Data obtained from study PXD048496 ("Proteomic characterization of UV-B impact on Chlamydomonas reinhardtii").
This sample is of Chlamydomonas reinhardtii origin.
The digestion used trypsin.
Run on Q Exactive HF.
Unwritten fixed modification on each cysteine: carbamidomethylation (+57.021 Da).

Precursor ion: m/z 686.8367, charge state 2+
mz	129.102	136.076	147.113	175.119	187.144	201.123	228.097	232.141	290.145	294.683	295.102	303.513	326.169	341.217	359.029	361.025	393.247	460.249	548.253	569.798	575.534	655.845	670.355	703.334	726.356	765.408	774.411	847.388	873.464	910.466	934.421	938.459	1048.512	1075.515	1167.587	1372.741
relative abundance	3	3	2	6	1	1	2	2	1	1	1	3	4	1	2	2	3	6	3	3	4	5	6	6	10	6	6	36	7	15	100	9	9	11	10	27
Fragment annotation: y1 +R 175.12; y2 +D 290.15; y4 +AV 460.25; y6 +QD 703.33; y8 +GS 847.39; y9 +S 934.42; b3 +[-17.0265]-QIT 326.17; internal IS 201.12
Shortlist:
  [-17.0265]-QITISGSQDAVDR, 99%
PTMs: cyclisation to pyroglutamate on the N-terminus | Chemical formula: C56H93N17O23 | Precursor error: -3.0 ppm | Intensity explained: 50% | Bond coverage: 7 of 12 | Order not shown by the fragments: Q1-T3, G6-S7, Q8-D9, A10-V11